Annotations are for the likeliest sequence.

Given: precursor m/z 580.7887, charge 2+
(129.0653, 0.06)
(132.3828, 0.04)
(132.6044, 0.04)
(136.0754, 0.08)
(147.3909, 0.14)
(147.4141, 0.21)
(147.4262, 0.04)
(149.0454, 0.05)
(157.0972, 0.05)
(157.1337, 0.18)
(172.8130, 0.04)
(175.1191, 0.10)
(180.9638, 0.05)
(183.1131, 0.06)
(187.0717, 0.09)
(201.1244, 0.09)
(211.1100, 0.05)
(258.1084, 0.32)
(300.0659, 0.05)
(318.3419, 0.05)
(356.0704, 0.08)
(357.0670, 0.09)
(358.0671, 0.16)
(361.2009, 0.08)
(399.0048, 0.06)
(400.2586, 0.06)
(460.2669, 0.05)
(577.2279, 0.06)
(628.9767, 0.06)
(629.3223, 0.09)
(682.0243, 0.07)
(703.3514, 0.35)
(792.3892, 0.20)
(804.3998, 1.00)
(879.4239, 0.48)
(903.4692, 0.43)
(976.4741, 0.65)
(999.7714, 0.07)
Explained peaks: 175.1191 = y1 +R, 361.2009 = y2 +W, 460.2669 = y3 +V, 703.3514 = y5 +NE, 804.3998 = y6 +T, 903.4692 = y7 +V, 129.0653 = b2 +AG, 258.1084 = b3 +E, 183.1131 = VT-H2O internal, 187.0717 = GE internal, 201.1244 = VT internal
First choice: AGEVTNEVWR [high, 99%]
Chemical formula: C50H77N15O17 | Calculated mass: 1159.5622 Da | Precursor error: +0.6 ppm | Species: Trichoplusia ni | Neutral mass: 1159.563 Da | Stretches of unproven order: A1-G2, N6-E7

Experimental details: The study's record names Spodoptera frugiperda and Trichoplusia ni. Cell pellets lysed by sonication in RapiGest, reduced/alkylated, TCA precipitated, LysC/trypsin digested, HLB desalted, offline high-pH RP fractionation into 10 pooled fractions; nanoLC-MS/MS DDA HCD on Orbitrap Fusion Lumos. The sample: strain: High Five; material: cells; extract: tryptic peptides, high pH reversed-phase prefractionated; method: MaxQuant Andromeda peak list, HCD FTMS. Peptides were generated by digestion with trypsin. Multiply charged fragments may be listed at their singly charged m/z, since the data were charge-deconvoluted.